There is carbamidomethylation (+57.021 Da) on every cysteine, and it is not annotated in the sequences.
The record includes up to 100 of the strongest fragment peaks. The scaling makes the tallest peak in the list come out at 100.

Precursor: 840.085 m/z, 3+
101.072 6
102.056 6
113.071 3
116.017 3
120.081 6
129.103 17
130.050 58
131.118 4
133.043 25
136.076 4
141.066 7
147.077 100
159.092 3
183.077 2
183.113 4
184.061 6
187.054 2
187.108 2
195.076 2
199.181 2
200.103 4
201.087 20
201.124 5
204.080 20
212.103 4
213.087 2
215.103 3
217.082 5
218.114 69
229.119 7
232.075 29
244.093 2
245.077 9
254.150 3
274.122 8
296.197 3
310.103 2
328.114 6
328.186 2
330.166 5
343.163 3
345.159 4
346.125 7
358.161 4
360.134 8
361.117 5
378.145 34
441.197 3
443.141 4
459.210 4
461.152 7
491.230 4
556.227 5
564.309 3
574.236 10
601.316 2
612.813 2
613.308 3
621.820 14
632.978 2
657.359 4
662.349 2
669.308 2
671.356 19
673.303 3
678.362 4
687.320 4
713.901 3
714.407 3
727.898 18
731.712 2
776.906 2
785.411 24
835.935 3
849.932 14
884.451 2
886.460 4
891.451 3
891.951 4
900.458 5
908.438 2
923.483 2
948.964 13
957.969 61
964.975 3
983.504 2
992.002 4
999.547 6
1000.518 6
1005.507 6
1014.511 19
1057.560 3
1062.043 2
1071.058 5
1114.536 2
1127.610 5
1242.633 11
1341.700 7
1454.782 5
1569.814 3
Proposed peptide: KTELEREIQDVLDETDLLCAQ
Probability correct: 99%
Mods: only the fixed ones
Formula: C105H176N28O41S
Explained intensity: 82%
Bond coverage: 15 of 20
Neutral mass: 2517.233 Da
Order not fixed by the main ion series: K1-E5, R6-E7
Fragment annotation: 101.072 Q immonium | 102.056 E immonium | 130.050 y1-NH3 | 133.043 C(cam) immonium | 147.077 y1 | 187.108 internal DV-CO | 200.103 y2-H2O | 201.087 y2-NH3 | 201.124 internal LD-CO | 204.080 internal CA-CO | 215.103 internal DV | 217.082 internal TD | 218.114 y2 | 229.119 internal LD | 232.075 internal CA | 244.093 internal QD | 245.077 internal DE | 274.122 internal LC | 328.114 internal DET-H2O | 328.186 internal DVL | 330.166 internal TDL | 343.163 internal QDV | 345.159 internal LCA | 346.125 internal DET | 358.161 internal LDE | 360.134 y3-H2O | 361.117 y3-NH3 | 378.145 y3 | 459.210 internal LDET | 461.152 internal DETD | 491.230 y4 | 564.309 b9 2+ | 601.316 b5 | 612.813 b10-H2O 2+ | 613.308 b10-NH3 2+ | 621.820 b10 2+ | 662.349 b11-H2O 2+ | 671.356 b11 2+ | 727.898 b12 2+ | 785.411 b13 2+ | 849.932 b14 2+ | 886.460 b7 | 891.451 b15-H2O 2+ | 891.951 b15-NH3 2+ | 900.458 b15 2+ | 948.964 b16-H2O 2+ | 957.969 b16 2+ | 999.547 b8 | 1005.507 b17-H2O 2+ | 1014.511 b17 2+ | 1062.043 b18-H2O 2+ | 1071.058 b18 2+ | 1127.610 b9 | 1242.633 b10 | 1341.700 b11 | 1454.782 b12 | 1569.814 b13

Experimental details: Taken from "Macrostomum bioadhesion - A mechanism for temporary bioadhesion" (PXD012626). The origin of the sample is Macrostomum lignano. Sample conditions: strain: DV1; material: tail tissue; extract: deglycosylated. Enzyme: Lys-N. Note that the data were acquired on Q Exactive with HCD fragmentation.